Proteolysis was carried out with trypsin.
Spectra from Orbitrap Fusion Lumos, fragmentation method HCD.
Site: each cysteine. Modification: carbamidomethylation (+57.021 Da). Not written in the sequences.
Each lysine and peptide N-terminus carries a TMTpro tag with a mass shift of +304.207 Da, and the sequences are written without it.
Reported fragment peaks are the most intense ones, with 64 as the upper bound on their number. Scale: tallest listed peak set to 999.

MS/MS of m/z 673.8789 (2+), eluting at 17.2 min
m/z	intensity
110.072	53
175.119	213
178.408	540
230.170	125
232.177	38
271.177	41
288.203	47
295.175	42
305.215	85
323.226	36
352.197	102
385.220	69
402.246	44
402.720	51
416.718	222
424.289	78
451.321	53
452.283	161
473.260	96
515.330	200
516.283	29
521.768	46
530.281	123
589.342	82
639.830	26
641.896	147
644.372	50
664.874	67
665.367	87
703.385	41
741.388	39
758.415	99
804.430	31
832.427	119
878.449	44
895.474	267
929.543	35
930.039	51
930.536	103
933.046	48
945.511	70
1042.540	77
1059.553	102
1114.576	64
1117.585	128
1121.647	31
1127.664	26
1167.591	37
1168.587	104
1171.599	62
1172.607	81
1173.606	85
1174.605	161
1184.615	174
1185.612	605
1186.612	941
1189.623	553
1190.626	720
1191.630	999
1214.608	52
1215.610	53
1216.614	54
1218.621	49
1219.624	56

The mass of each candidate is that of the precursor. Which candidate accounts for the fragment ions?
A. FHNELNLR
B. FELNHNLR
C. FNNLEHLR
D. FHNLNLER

Final answer: A, FHNELNLR.

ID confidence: very strong, 99%
Annotated peaks:
immonium H	110.072
y1	175.119
y2-NH3	271.177
y2	288.203
whole tag	305.215
y3-NH3	385.220
y3	402.246
b4++	416.718
a1	424.289
b1	452.283
b5++	473.260
y4	515.330
b6-NH3++	521.768
b6++	530.281
b2	589.342
y5	644.372
parent-H2O++	664.874
parent-NH3++	665.367
b3	703.385
y6-NH3	741.388
y6	758.415
a4	804.430
b4	832.427
y7-NH3	878.449
y7	895.474
b5	945.511
b6	1059.553